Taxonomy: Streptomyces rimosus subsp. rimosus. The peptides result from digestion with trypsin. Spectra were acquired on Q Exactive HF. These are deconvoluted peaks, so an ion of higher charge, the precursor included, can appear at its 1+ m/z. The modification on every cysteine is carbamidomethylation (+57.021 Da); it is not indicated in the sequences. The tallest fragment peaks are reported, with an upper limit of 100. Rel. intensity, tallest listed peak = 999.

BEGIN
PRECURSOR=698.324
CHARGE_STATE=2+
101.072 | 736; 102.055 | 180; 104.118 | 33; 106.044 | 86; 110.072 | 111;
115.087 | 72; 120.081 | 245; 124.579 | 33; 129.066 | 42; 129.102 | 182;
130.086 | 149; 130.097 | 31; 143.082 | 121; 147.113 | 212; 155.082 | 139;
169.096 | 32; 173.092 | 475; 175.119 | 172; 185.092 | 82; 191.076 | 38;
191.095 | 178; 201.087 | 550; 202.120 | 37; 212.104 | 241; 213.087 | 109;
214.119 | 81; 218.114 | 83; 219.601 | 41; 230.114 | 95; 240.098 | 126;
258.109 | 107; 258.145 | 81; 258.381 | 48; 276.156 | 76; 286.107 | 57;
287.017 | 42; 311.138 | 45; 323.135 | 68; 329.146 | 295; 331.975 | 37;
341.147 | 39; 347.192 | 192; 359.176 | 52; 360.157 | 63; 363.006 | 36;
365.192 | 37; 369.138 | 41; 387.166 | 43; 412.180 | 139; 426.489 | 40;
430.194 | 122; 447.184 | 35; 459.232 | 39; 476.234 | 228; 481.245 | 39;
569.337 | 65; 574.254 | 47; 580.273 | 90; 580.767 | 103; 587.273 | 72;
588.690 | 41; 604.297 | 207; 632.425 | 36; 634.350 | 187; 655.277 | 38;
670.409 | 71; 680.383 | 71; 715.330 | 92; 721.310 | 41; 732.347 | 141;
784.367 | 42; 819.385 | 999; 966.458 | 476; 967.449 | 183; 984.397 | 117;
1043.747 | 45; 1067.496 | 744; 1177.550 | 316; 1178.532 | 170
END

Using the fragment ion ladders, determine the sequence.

The precursor's neutral mass is 1394.633 Da, given m/z 698.324 and charge 2+.

The y ions, taken from the C-terminus, build up from water plus a proton (19.018):
y1 147.113: +128.095 = K
y2 276.156: +129.043 = E
y3 347.192: +71.036 = A
y4 476.234: +129.042 = E
y5 604.297: +128.063 = Q
y6 732.347: +128.050 = Q
y7 819.385: +87.038 = S
y8 966.458: +147.073 = F
y9 1067.496: +101.038 = T
From: last y ion; to: whole peptide (MH+); difference: 328.14 = an unread stretch

The b ladder begins at 1.007 (a proton) and is read from the N-terminus:
b2 201.087: +200.080 = a gap that may be A + E (this step gives no order)
b3 329.146: +128.059 = Q
b4 430.194: +101.048 = T

Result: <200.080>QTFSQQEAEK, incomplete where a mass is shown.

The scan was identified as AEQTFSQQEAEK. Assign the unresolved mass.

200.080: AE, 200.080 by calculation
Its calculated mass is 1394.631 Da, and the precursor gives 1394.633.

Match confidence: near certain
Ions assigned:
ion	m/z
immonium Q	101.07
immonium E	102.06
immonium F	120.08
y1-H2O	129.10
y1-NH3	130.09
y1	147.11
a2	173.09
b2	201.09
internal-QT-CO	202.12
internal-QT-H2O	212.10
internal-QT	230.11
internal-EQ-H2O	240.10
internal-EQ	258.11
y2-H2O	258.15
y2	276.16
b3-H2O	311.14
b3	329.15
y3	347.19
b4-H2O	412.18
b4	430.19
y4	476.23
y5-NH3	587.27
y5	604.30
y6-NH3	715.33
y6	732.35
y7	819.39
y8	966.46
y9	1067.50
y10-H2O	1177.55
y10-NH3	1178.53